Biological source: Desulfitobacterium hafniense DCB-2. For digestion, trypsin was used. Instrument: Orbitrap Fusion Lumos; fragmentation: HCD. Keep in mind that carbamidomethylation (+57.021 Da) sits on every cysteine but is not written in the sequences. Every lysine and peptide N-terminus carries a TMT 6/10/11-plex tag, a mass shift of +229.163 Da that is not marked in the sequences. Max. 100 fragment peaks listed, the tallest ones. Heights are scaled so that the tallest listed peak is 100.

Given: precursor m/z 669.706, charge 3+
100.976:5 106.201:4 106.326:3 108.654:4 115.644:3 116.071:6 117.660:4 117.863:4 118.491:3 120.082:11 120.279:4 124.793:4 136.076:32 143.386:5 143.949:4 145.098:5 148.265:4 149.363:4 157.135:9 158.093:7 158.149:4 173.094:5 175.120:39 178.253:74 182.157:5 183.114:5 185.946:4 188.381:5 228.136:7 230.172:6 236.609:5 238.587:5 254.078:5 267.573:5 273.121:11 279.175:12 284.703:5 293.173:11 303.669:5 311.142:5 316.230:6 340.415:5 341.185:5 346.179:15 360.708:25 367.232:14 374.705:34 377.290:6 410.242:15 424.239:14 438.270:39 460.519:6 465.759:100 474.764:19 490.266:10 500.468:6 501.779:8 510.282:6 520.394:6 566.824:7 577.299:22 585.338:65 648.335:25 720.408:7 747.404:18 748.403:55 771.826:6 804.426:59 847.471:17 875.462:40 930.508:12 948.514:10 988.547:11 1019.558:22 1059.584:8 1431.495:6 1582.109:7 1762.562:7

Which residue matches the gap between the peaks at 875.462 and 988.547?
Measured gap 113.085 versus residue mass 113.084: a match to leucine or isoleucine (L/I).

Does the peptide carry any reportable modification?
Modifications to report: none.

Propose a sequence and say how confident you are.
HAFYVTALAGVASSLDR - confident

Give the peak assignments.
{"b6-H2O^2": 465.759, "b3": 585.338, "y8": 804.426, "b4": 748.403, "y9": 875.462, "y1": 175.120, "b2": 438.270, "b4^2": 374.705, "Y immonium": 136.076, "y6": 648.335, "y5": 577.299, "b7": 1019.558, "b6^2": 474.764, "y7": 747.404, "b5": 847.471, "b1": 367.232, "b5^2": 424.239, "b6-H2O": 930.508, "b3^2": 293.173, "F immonium": 120.082, "y2-NH3": 273.121, "y10": 988.547, "b6": 948.514, "y4": 490.266, "y11": 1059.584, "a4": 720.408, "y1-NH3": 158.093, "b8^2": 566.824, "internal-AGV": 228.136, "b7^2": 510.282, "cleaved tag": 230.172, "internal-TA": 173.094, "internal-FY": 311.142, "internal-TA-CO": 145.098}

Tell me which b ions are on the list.
b1, b2, b3, b4, b5, b6, b7 and b8.

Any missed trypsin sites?
None were missed.

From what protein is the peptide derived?
Adenylosuccinate lyase (Dhaf_1473, B8FP00), residues 219 to 235.